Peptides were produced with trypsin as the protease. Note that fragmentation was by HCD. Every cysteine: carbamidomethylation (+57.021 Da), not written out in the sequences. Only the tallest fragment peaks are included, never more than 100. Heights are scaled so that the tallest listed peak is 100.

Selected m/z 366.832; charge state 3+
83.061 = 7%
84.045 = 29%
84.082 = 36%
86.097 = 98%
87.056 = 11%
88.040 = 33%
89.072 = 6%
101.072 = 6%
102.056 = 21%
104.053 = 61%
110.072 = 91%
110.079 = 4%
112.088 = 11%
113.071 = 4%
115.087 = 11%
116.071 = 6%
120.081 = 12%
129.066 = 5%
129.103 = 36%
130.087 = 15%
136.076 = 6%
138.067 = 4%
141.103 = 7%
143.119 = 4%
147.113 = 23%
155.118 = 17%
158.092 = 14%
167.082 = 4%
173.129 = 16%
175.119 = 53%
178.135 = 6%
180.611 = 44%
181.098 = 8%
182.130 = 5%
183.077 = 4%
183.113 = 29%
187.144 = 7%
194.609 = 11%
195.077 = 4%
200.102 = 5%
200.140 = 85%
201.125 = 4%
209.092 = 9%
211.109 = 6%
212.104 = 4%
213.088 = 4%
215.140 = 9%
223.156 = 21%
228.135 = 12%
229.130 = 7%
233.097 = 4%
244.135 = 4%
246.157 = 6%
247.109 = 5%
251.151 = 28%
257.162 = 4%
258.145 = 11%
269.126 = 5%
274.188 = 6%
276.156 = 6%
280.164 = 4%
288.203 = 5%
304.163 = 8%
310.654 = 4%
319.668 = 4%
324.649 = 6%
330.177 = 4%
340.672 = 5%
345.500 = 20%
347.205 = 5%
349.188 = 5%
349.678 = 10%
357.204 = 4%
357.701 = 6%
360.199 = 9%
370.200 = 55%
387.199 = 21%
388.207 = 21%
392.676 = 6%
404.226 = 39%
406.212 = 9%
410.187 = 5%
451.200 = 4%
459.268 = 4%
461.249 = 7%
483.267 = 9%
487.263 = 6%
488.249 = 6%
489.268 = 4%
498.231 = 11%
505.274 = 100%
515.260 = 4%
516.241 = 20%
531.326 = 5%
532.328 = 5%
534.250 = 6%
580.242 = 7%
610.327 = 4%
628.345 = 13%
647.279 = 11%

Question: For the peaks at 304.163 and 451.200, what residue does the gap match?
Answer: Difference 147.037, in line with methionine (M) with oxidation (residue mass 147.035).

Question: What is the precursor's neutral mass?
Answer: 1097.474 Da, obtained as 3 × (m/z − 1.00728).

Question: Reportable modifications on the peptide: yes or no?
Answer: Yes. Reportable: oxidation on M6.

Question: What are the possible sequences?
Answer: {"HLHMEM(ox)ER": "99%"}

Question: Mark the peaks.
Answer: immonium E-H2O at 84.045; immonium L/I at 86.097; immonium E at 102.056; immonium M at 104.053; immonium H at 110.072; immonium R-NH3 at 112.088; y1-NH3 at 158.092; y1 at 175.119; b3++ at 194.609; a2 at 223.156; b2 at 251.151; y2 at 304.163; b5++ at 324.649; prec-CH4SO+++ at 345.500; b3-H2O at 370.200; y3-CH4SO at 387.199; b3 at 388.207; y3 at 451.200; y4-CH4SO at 516.241; y4 at 580.242; y5-CH4SO at 647.279

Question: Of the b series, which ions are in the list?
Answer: b2, b3 and b5.

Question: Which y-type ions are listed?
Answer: y1, y2, y3 and y4.